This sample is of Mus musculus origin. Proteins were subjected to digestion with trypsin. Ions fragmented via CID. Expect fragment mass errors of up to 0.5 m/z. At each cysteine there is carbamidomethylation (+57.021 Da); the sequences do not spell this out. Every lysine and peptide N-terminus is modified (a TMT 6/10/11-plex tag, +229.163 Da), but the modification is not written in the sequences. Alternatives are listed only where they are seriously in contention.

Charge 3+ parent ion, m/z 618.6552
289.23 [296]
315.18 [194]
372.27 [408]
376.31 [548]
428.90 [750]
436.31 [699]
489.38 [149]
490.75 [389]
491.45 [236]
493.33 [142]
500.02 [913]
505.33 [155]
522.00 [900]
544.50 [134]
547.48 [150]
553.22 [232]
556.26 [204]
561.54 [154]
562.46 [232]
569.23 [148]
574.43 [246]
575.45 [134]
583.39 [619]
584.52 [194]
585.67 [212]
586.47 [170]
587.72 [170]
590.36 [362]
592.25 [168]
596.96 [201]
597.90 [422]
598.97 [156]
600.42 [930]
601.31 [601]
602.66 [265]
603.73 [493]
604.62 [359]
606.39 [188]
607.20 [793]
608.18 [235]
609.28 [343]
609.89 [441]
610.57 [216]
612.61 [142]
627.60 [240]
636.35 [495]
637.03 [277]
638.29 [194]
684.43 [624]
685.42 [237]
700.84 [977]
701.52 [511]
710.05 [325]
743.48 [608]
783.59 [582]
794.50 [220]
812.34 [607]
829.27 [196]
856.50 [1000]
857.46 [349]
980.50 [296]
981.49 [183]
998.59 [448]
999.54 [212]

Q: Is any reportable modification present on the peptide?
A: No, there is none to report.

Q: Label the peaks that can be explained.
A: 289.23 = y3+, 436.31 = y4+, 583.39 = y5+, 684.43 = y6+, 998.59 = y8+, 500.02 = y8++, 556.26 = y9++, 372.27 = b2+, 743.48 = b5+, 856.50 = b6+, 522.00 = b7++, 636.35 = b9++, 710.05 = b10++, 783.59 = b11++, 794.50 = y7-H2O+, 980.50 = y8-H2O+, 547.48 = y9-H2O++, 627.60 = b9-H2O++, 812.34 = y7+ or b12++, 584.52 = y5+ 13C, 685.42 = y6+ 13C, 857.46 = b6+ 13C, 981.49 = y8-H2O+ 13C, 999.54 = y8+ 13C

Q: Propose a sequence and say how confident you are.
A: AAQNEIWQTFFGGR
Confidence in the match: very high

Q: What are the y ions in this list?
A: y3, y4, y5, y6, y8 and y9.

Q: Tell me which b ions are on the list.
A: b2, b5, b6, b7, b9, b10 and b11.